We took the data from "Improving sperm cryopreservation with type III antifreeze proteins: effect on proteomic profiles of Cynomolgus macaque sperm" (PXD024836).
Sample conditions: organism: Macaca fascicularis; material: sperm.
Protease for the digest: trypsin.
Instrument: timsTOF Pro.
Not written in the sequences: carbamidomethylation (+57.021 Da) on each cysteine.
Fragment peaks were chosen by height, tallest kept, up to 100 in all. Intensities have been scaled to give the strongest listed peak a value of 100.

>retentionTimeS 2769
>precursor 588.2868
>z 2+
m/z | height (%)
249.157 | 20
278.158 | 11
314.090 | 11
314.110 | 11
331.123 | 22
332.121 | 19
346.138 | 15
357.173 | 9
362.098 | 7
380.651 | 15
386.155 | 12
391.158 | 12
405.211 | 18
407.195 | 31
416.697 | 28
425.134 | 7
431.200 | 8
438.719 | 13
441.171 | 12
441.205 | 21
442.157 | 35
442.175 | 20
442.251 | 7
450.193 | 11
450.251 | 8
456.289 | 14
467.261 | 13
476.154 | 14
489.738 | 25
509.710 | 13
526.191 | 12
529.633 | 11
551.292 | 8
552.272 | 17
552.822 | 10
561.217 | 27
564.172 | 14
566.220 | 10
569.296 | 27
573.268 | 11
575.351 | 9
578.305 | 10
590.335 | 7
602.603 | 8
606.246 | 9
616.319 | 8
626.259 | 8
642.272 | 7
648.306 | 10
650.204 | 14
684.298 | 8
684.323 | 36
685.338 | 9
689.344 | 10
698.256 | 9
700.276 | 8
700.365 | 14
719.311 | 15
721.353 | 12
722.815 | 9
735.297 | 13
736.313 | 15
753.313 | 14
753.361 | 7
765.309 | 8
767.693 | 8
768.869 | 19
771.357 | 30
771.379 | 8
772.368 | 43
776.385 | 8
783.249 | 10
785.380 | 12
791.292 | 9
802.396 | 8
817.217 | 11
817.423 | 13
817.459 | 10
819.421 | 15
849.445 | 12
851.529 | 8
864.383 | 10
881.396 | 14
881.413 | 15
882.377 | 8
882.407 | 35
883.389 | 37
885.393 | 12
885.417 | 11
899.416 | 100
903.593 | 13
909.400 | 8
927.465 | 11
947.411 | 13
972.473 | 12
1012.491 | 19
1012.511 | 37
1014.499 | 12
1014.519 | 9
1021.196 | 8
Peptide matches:
- YIQSDQFFK - confident, 99%
PTMs: none; Molecular formula: C56H78N12O16; Theoretical neutral mass: 1174.5659 Da; Share of listed intensity explained: 28%; Bond coverage: 6 of 8; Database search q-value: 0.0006; Measured neutral mass: 1174.559 Da; Termini: one end was not made by the enzyme
Peak assignments:
y4: 569.296
y5: 684.323
y6: 771.357
y7: 899.416
y8: 1012.511
b3: 405.211
b7: 882.407
y4-H2O: 551.292
y4-NH3: 552.272
y6-H2O: 753.361
y7-H2O: 881.413
y7-H2O^2+: 441.205
b7-H2O: 864.383
a2: 249.157
internal-QSD: 331.123
internal-DQF: 391.158